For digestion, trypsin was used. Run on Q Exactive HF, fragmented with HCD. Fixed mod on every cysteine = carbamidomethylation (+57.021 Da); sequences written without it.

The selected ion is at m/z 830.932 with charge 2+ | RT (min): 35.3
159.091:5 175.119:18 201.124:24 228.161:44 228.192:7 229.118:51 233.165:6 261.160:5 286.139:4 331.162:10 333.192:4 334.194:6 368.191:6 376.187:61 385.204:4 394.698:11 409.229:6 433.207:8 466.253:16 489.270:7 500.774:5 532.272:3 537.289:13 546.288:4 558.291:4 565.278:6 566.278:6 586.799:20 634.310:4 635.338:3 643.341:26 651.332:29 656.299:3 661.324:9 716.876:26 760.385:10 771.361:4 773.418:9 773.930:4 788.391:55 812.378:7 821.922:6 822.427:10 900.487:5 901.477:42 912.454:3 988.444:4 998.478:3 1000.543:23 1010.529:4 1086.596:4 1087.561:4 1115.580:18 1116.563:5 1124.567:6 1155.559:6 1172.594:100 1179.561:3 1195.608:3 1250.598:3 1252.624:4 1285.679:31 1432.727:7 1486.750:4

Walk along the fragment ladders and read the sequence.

Converting the precursor at m/z 830.932 (2+) to neutral mass gives 1659.849 Da.

The y ions, taken from the C-terminus, build up from water plus a proton (19.018):
y1 175.119: +156.101 = R
y3 409.229: +234.110 = a gap (could be A + Y, or F + S, or H + P, in either order)
y4 466.253: +57.024 = G
y5 537.289: +71.036 = A
y6 651.332: +114.043 = N
y7 788.391: +137.059 = H
y8 901.477: +113.086 = L/I
y9 1000.543: +99.066 = V
y10 1115.580: +115.037 = D
y11 1172.594: +57.014 = G
y12 1285.679: +113.085 = L/I
Gap from the last y ion to MH+: 375.18 = residues not identified by this step

Stepping through the b ions from the N-terminus, beginning from a proton (1.007):
b2 229.118: +228.111 = a gap (could be D + L/I, or E + V, or M + P, in either order)
b3 376.187: +147.069 = F
b4 489.270: +113.083 = L/I
b5 546.288: +57.018 = G
b6 661.324: +115.036 = D
b7 760.385: +99.061 = V
b9 1010.529: +250.144 = a gap (could be H + L/I, in either order)
b10 1124.567: +114.038 = N
b11 1195.608: +71.041 = A
b12 1252.624: +57.016 = G
b14 1486.750: +234.126 = a gap (could be H + P, in either order)
Delta (MH+ - H2O - last b): 156.10 = R

These steps get as far as [228.111]FLGDVLHNAG[234.126]R, leaving the gaps open. Each L may be isoleucine.

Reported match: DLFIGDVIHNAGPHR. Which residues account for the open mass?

228.111 Da is DL, whose residues add up to 228.111.
234.126 Da is PH, whose residues add up to 234.112.
The whole peptide comes to 1659.848 Da, against 1659.849 measured.

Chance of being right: 99%
Peak identities: y1 at 175.119, a2 at 201.124, b2 at 229.118, internal LF-CO at 233.165, internal LF at 261.160, internal IGD at 286.139, b3 at 376.187, y7(2+) at 394.698, y3 at 409.229, internal FIGD at 433.207, y4 at 466.253, b4 at 489.270, y9(2+) at 500.774, y5 at 537.289, b5 at 546.288, y10(2+) at 558.291, y11(2+) at 586.799, y6-NH3 at 634.310, y12(2+) at 643.341, y6 at 651.332, b6 at 661.324, y13(2+) at 716.876, b7 at 760.385, y7-NH3 at 771.361, y14(2+) at 773.418, y7 at 788.391, precursor-H2O(2+) at 821.922, precursor-NH3(2+) at 822.427, y8 at 901.477, y9 at 1000.543, b9 at 1010.529, y10 at 1115.580, b10 at 1124.567, y11-NH3 at 1155.559, y11 at 1172.594, b11 at 1195.608, b12 at 1252.624, y12 at 1285.679, y13 at 1432.727, b14 at 1486.750